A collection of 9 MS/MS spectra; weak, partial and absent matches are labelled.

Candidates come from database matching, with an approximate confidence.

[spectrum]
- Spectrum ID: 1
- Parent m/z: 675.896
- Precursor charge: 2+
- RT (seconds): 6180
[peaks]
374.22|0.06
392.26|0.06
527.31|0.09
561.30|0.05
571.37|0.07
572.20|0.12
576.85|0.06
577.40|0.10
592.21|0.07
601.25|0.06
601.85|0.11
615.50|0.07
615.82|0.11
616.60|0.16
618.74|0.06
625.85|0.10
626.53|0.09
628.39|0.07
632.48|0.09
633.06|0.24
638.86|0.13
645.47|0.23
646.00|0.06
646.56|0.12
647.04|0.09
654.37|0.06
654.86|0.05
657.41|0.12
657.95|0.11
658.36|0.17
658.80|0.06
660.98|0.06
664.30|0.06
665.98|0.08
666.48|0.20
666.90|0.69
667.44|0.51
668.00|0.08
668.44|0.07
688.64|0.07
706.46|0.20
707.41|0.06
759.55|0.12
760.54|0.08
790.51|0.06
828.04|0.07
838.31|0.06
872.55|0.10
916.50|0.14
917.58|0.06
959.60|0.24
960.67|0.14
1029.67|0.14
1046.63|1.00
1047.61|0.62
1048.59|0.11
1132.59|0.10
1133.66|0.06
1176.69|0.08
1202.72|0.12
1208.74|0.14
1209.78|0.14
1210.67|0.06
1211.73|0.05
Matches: {"(itraq8)-SSLNPILFR": "95%"}
Matched peaks: 666.90 precursor-18^2+, 959.60 y(8), 645.47 y(5), 706.46 b(4), 1029.67 b(7), 916.50 b(6), 960.67 y(8) 13C, 759.55 y(6), 872.55 y(7), 1176.69 b(8), 760.54 y(6) 13C, 628.39 y(5)-17, 392.26 b(1), 917.58 b(6) 13C, 707.41 b(4) 13C

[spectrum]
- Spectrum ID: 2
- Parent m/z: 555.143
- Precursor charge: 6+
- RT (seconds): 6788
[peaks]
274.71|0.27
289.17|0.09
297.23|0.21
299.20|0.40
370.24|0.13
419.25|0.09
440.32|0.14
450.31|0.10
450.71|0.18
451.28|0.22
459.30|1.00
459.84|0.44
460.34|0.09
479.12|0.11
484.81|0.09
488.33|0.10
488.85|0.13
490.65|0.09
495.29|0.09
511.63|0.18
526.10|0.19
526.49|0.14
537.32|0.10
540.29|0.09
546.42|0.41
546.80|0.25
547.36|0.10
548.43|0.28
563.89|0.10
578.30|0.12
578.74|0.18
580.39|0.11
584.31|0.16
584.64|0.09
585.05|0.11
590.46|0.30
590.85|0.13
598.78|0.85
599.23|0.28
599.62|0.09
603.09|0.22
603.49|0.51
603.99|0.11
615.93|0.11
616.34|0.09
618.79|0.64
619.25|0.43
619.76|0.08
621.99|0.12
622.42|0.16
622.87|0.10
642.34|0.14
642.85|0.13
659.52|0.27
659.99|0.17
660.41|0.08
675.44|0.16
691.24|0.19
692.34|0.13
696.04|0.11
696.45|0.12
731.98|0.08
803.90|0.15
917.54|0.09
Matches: unknown

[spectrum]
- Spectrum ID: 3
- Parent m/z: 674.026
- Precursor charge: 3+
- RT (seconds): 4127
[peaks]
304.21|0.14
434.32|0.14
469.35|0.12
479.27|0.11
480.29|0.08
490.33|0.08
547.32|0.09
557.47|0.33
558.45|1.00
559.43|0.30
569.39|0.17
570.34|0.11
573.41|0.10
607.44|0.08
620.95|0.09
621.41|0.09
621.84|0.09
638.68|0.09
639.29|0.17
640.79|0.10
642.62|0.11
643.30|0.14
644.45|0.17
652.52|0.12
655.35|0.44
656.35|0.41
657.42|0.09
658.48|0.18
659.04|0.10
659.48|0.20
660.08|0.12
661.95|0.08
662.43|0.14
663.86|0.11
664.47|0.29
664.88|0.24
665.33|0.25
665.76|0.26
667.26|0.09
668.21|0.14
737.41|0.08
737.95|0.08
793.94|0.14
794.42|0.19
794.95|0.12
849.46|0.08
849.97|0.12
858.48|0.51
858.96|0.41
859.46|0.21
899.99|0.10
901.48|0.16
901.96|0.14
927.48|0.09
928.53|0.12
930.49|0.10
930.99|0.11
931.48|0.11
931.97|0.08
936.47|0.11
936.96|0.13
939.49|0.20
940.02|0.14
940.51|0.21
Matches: {"(itraq8)-ELTYQTEEDRK(itraq8)": "35%"}
Matched peaks: 939.49 b(5), 668.21 precursor-18^3+, 793.94 y(10)^2+, 434.32 b(1) or y(1)-17, 547.32 b(2), 607.44 y(2), 737.41 y(9)^2+

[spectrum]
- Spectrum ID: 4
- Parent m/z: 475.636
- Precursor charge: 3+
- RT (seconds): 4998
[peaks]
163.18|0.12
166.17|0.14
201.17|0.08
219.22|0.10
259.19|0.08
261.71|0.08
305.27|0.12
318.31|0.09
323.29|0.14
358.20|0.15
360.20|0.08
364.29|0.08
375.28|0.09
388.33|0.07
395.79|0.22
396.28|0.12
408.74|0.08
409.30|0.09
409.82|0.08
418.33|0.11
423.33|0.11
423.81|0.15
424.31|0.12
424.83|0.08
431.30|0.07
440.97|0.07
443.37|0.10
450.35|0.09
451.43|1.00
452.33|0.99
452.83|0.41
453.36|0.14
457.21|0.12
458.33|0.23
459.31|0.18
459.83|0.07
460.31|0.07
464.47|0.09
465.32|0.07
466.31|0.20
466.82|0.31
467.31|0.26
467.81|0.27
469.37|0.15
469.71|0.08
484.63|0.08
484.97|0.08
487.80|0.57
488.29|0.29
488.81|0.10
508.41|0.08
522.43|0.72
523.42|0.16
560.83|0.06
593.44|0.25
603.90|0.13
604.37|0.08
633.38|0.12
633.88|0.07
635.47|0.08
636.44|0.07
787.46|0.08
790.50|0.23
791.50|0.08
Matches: {"(itraq8)-RSELIAK(itraq8)": "40%"}
Matched peaks: 451.43 y(1), 522.43 y(2), 487.80 b(6)^2+, 790.50 b(4), 395.79 b(4)^2+, 523.42 y(2) 13C, 635.47 y(3), 261.71 y(2)^2+, 791.50 b(4) 13C

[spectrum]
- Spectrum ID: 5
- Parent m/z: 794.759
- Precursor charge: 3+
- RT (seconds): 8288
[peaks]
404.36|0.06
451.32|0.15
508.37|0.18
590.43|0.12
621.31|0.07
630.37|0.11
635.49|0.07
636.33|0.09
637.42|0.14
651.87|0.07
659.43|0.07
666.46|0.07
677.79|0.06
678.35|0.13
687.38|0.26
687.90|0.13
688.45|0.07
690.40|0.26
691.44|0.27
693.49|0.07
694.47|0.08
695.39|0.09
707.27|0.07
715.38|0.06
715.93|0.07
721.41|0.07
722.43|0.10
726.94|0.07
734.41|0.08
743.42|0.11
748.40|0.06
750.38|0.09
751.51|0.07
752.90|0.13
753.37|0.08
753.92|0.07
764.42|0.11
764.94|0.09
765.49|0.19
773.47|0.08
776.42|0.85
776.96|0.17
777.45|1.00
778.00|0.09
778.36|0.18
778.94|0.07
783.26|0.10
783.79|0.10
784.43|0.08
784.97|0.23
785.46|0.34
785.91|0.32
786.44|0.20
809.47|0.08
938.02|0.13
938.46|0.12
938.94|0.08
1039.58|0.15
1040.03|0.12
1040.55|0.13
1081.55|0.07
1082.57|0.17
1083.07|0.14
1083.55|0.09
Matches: {"(itraq8)-VSVPEEELDAMLQEGK(itraq8)": "90%"}
Protein's organism: Rattus norvegicus
Matched peaks: 687.38 b(4) or b(10)^2+, 765.49 y(4), 508.37 y(2), 451.32 y(1), 637.42 y(3), 752.90 b(11)^2+, 678.35 b(10)-18^2+, 590.43 b(3), 809.47 b(12)^2+, 651.87 b(9)^2+, 659.43 a(4), 404.36 b(1), 748.40 y(4)-17

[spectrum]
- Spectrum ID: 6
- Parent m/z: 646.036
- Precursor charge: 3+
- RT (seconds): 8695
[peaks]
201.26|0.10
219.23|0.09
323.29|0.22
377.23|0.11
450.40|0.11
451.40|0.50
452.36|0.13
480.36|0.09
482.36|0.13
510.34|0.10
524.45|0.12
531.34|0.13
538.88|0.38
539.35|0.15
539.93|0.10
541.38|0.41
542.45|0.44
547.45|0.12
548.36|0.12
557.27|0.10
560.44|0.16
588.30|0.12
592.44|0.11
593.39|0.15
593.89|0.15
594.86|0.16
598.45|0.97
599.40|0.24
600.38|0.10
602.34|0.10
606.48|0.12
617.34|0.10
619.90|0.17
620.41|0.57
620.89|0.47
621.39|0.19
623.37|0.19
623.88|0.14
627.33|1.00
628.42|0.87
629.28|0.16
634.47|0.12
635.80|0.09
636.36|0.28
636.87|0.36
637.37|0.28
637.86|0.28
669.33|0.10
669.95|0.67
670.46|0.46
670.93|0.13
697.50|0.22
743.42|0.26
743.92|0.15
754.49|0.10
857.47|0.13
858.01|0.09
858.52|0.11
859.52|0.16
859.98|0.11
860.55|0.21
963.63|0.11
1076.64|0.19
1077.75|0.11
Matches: {"(itraq8)-ETFAPILYVFK(itraq8)": "90%"}
Protein's organism: Rattus norvegicus
Matched peaks: 598.45 y(2), 669.95 b(9)^2+, 620.41 b(8)^2+, 451.40 y(1), 538.88 b(7)^2+, 743.42 b(10)^2+, 599.40 y(2) 13C, 697.50 y(3), 860.55 y(4), 1076.64 b(7), 452.36 y(1) 13C, 482.36 b(6)^2+, 592.44 y(7)^2+, 1077.75 b(7) 13C, 963.63 b(6)

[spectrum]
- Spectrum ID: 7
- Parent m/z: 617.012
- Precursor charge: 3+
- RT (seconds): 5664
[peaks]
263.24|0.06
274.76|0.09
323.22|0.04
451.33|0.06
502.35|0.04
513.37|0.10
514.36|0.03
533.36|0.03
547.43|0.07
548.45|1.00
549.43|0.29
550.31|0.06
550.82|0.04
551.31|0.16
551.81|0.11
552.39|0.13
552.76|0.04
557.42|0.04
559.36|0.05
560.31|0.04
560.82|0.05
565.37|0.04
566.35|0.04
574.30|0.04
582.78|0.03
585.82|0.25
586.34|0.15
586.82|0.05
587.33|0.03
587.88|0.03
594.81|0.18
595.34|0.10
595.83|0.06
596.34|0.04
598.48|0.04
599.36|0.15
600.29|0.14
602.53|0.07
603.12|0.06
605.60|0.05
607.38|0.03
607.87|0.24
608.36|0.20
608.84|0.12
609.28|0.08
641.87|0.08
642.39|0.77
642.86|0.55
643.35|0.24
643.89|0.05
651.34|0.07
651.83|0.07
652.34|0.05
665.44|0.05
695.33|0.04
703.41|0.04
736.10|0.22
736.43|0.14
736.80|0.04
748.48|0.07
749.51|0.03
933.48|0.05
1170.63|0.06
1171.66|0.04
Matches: no reliable match

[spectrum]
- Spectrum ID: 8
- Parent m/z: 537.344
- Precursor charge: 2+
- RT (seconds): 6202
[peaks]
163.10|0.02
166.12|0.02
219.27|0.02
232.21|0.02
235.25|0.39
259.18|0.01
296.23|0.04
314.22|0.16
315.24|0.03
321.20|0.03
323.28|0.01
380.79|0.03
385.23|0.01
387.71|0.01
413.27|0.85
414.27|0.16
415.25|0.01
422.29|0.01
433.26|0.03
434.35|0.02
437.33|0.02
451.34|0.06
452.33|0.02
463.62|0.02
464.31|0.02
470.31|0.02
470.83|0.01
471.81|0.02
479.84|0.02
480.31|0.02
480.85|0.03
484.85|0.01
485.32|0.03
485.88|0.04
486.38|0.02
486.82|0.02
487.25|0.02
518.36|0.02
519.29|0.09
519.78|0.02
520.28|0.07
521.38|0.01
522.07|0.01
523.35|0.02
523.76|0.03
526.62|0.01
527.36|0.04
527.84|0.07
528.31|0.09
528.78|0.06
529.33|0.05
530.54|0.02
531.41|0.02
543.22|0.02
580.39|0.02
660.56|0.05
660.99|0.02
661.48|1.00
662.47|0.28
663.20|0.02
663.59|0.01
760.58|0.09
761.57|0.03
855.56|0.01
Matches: {"(ac)-ASIVPLK(itraq8)": "80%"}
Matched peaks: 661.48 y(3), 413.27 b(4), 662.47 y(3) 13C, 414.27 b(4) 13C, 314.22 b(3), 528.31 precursor-18^2+, 760.58 y(4), 451.34 y(1), 296.23 b(3)-18, 433.26 y(1)-18, 761.57 y(4) 13C, 380.79 y(4)^2+, 480.85 y(6)^2+, 452.33 y(1) 13C

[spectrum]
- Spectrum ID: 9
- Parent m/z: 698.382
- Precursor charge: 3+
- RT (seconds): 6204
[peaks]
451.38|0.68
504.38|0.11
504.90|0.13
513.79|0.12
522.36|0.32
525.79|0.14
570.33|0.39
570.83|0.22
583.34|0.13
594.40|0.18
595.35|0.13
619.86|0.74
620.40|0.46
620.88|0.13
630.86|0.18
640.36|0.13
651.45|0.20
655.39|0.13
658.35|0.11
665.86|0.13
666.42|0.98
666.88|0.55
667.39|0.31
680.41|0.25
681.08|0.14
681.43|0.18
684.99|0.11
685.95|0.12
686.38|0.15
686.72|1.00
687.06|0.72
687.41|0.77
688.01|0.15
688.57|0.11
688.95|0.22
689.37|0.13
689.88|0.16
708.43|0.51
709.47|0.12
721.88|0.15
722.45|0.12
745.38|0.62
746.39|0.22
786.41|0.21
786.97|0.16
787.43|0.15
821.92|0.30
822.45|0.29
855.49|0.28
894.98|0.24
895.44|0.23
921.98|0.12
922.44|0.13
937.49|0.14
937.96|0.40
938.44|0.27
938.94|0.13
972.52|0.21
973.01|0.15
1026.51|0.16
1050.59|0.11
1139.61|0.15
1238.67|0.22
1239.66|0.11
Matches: {"(itraq8)-SPASDTYIVFGEAK(itraq8)": "99%"}
Matched peaks: 666.42 y(9)^2+, 619.86 b(9)^2+, 451.38 y(1), 708.43 y(4), 570.33 b(8)^2+, 522.36 y(2), 821.92 b(13)^2+, 855.49 y(5), 1238.67 b(9), 786.41 b(12)^2+, 651.45 y(3), 1026.51 b(7), 1139.61 b(8), 721.88 b(11)^2+, 937.49 y(6)-17, 504.90 b(7)-18^2+, 709.47 y(4) 13C, 513.79 b(7)^2+, 1239.66 b(9) 13C, 504.38 y(2)-18, 1050.59 y(7)-17

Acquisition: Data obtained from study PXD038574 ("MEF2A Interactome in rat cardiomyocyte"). Sampled organism(s): Rattus norvegicus. Experimental condition: strain: Sprague Dawley; material: primary neonatal cardiomyocytes; treatment: anti-Flag immunoprecipitation; medium: DMEM/F12 with 10% fetal bovine serum; mixed conditions: 3 Flag-MEF2A transfected and 3 non-transfected control IPs. The proteins had been digested by trypsin. MS instrument: Orbitrap Fusion | fragmentation: CID. The fragment scans are low resolution (about ±0.5 m/z).